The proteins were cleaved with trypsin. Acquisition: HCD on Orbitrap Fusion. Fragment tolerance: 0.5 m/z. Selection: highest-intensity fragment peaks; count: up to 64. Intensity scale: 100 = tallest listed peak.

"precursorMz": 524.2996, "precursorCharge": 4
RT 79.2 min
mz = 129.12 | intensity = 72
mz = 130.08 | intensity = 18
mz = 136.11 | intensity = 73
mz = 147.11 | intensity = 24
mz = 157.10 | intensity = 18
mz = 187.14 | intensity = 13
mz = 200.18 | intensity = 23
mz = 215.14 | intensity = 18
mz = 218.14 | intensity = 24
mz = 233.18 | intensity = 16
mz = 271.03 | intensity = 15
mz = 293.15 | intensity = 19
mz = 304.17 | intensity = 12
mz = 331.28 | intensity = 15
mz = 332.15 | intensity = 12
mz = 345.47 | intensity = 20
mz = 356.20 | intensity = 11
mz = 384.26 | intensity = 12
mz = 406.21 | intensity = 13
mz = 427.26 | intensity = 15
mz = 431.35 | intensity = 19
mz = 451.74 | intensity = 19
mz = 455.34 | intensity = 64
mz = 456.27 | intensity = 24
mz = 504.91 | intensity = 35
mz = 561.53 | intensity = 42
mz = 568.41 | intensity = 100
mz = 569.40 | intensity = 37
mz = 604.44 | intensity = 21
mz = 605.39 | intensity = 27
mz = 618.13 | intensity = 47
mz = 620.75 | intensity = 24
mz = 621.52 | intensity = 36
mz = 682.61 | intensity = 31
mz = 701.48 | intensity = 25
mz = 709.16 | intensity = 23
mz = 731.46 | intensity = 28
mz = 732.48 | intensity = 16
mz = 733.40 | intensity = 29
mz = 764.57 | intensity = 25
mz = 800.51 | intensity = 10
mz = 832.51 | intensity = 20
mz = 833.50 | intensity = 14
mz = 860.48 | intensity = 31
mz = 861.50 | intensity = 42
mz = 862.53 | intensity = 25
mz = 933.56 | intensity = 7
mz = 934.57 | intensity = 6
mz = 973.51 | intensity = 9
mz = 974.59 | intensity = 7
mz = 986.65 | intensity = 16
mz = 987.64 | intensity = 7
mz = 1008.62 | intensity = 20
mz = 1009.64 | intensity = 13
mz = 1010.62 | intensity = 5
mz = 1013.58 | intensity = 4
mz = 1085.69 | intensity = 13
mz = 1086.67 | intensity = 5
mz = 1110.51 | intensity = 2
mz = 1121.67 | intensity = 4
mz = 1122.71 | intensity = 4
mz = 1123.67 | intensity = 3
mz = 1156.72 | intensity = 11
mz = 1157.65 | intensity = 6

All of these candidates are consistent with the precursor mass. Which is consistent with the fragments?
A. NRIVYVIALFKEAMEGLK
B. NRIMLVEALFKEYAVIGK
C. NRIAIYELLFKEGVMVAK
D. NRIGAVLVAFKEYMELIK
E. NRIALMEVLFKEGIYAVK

Answer: C
Totals of matched b and y ions: 5 for A, 6 for B, 22 for C, 8 for D and 7 for E.

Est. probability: 0.99
Ion assignments: 147.11 [y1] | 218.14 [y2] | 604.44 [y6] | 733.40 [y7] | 861.50 [y8] | 1008.62 [y9] | 504.91 [y9^2+] | 1121.67 [y10] | 561.53 [y10^2+] | 618.13 [y11^2+] | 682.61 [y12^2+] | 271.03 [b2] | 384.26 [b3] | 568.41 [b5] | 731.46 [b6] | 860.48 [b7] | 973.51 [b8] | 1086.67 [b9] | 129.12 [y1-H2O] | 200.18 [y2-H2O] | 356.20 [a3] | 427.26 [a4] | 832.51 [a7] | 455.34 [b4 or y12^3+] | 136.11 [Y immonium] | 569.40 [b5 iso1] | 732.48 [b6 iso1] | 862.53 [y8 iso1] | 1009.64 [y9 iso1]